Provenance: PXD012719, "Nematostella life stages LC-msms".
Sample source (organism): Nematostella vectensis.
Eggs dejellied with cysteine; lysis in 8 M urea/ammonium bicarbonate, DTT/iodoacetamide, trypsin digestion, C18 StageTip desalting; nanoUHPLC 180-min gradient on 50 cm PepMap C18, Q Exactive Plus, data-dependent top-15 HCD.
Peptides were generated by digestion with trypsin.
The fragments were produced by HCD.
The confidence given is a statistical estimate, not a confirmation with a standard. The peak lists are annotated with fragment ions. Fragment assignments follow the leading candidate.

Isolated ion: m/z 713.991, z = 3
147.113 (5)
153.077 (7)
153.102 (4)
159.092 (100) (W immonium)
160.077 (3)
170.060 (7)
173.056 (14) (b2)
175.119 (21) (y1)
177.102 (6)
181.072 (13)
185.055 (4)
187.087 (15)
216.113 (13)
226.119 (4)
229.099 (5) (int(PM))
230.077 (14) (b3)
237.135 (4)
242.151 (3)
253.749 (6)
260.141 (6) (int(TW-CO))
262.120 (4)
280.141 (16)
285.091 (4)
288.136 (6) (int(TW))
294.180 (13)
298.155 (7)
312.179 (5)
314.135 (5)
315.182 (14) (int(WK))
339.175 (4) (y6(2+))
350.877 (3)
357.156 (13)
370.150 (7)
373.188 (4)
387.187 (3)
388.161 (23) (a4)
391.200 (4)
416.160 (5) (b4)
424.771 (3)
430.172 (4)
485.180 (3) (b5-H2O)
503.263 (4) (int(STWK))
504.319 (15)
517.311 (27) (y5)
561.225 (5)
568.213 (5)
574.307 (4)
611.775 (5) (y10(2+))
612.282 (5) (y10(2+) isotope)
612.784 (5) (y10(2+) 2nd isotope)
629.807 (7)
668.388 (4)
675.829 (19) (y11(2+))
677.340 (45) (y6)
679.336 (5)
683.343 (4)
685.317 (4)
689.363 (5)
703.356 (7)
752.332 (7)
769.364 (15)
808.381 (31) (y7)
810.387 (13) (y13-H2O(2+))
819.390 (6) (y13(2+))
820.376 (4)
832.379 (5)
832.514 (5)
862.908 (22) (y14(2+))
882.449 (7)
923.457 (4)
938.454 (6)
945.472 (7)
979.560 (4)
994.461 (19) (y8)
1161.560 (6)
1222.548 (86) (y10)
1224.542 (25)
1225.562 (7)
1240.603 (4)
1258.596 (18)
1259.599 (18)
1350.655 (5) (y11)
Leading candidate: N[Deamidated]GGWSTWKPMWMC[Carbamidomethyl]GATLR - very high
Elemental formula: C95H138N26O25S3 | Intensity explained: 56% | Bond coverage: 11 of 17 | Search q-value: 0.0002 | Protein: Glyoxylate reductase/hydroxypyruvate reductase (NEMVEDRAFT_v1g159915, A7RL06) | Location: 151-168 | Neutral mass: 2138.951 Da